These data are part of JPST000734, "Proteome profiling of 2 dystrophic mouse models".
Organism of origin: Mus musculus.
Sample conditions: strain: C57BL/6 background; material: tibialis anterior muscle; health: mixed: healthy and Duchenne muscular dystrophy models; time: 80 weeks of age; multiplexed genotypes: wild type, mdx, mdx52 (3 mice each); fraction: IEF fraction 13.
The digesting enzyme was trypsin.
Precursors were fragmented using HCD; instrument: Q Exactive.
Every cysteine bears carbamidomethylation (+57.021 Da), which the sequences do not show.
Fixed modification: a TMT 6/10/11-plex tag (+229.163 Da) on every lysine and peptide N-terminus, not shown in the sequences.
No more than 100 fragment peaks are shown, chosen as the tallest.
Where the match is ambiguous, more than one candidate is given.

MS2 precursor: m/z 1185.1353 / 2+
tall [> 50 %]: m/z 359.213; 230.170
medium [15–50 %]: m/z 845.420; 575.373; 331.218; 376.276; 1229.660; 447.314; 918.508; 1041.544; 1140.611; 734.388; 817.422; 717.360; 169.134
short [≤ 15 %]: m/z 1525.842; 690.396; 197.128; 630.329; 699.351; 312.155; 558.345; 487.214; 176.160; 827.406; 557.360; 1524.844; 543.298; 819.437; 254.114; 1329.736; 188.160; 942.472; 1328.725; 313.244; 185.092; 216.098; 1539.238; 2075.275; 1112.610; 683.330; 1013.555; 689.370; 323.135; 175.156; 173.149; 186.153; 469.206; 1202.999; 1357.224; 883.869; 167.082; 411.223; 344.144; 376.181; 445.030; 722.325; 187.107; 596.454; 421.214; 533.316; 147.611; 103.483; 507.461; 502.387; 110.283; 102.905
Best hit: EPSSSQPVVPVDVEDQAK [high, 99%]
PTMs: only the fixed ones
Formula: C97[13C]8H171N23[15N]2O36
Precursor mass error: +1.4 ppm
Matched intensity: 85%
Backbone bonds with an ion: 14 of 17
Protein match: Pre-B-cell leukemia transcription factor-interacting protein 1 (Pbxip1, Q3TVI8)
Protein's organism: Mus musculus
Annotation: b(1) (359.21), intact tag (230.17), b(6) (845.42), y(3) (575.37), a(1) (331.22), y(1) (376.28), y(9) (1229.66), y(2) (447.31), y(6) (918.51), b(8) (1041.54), b(9) (1140.61), a(6) (817.42), b(5) (717.36), PV-CO internal (169.13), y(12) M+1 (1525.84), y(4) (690.40), PV internal (197.13), b(4) (630.33), b(5)-H2O (699.35), PVD internal (312.16), y(3)-NH3 (558.35), PSSSQ internal (487.21), b(6)-H2O (827.41), y(3)-H2O (557.36), y(12) (1524.84), b(3) (543.30), y(5) (819.44), b(7) (942.47), y(10) (1328.73), PS internal (185.09), SQ internal (216.10), a(9) (1112.61), a(5) (689.37), PS-H2O internal (167.08), VPVD internal (411.22), DVE internal (344.14)